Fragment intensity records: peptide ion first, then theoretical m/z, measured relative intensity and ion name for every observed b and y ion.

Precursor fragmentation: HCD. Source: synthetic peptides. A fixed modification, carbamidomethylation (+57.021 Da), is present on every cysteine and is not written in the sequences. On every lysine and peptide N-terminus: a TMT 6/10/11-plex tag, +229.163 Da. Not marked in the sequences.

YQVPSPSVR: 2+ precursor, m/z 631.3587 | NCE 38
BEGIN PEAKS
    175.12:76 [y1]
    274.19:8 [y2]
    321.68:1 [y6++]
    361.22:2 [y3]
    393.23:49 [b1]
    458.27:13 [y4]
    521.29:100 [b2]
    545.30:4 [y5]
    620.36:98 [b3]
    642.36:80 [y6]
    717.41:3 [b4]
    741.43:19 [y7]
    804.45:37 [b5]
    869.48:30 [y8]
    988.53:12 [b7]
    1087.60:9 [b8]
END PEAKS

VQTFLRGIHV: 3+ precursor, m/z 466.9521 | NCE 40
BEGIN PEAKS
    118.09:9 [y1]
    255.15:22 [y2]
    329.24:24 [b1]
    425.25:2 [y4]
    457.30:24 [b2]
    487.80:65 [b6++]
    516.31:100 [b7++]
    558.34:24 [b3]
    572.86:28 [b8++]
    581.35:2 [y5]
    641.39:6 [b9++]
    694.44:4 [y6]
    705.41:15 [b4]
    818.50:8 [b5]
    841.50:3 [y7]
    942.55:4 [y8]
    1031.62:2 [b7]
    1070.61:2 [y9]
END PEAKS

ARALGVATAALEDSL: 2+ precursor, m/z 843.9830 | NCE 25
BEGIN PEAKS
    219.13:5 [y2]
    334.16:2 [y3]
    463.20:3 [y4]
    485.31:2 [b8++]
    520.82:8 [b9++]
    528.35:1 [b3]
    556.34:23 [b10++]
    576.29:4 [y5]
    612.88:23 [b11++]
    641.43:3 [b4]
    647.32:2 [y6]
    677.41:38 [b12++]
    734.92:100 [b13++]
    778.44:45 [b14++]
    797.52:4 [b6]
    819.41:1 [y8]
    868.56:3 [b7]
    890.45:1 [y9]
    969.60:2 [b8]
    1040.64:3 [b9]
    1111.68:6 [b10]
    1224.76:5 [b11]
    1353.81:2 [b12]
END PEAKS

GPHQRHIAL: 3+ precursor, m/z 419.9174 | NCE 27
BEGIN PEAKS
    132.10:8 [y1]
    203.14:11 [y2]
    261.16:5 [b3++]
    287.19:3 [b1]
    384.24:3 [b2]
    403.24:12 [b5++]
    471.76:100 [b6++]
    486.28:2 [y8++]
    521.30:4 [b3]
    528.31:21 [b7++]
    563.83:19 [b8++]
    609.38:2 [y5]
    737.44:6 [y6]
END PEAKS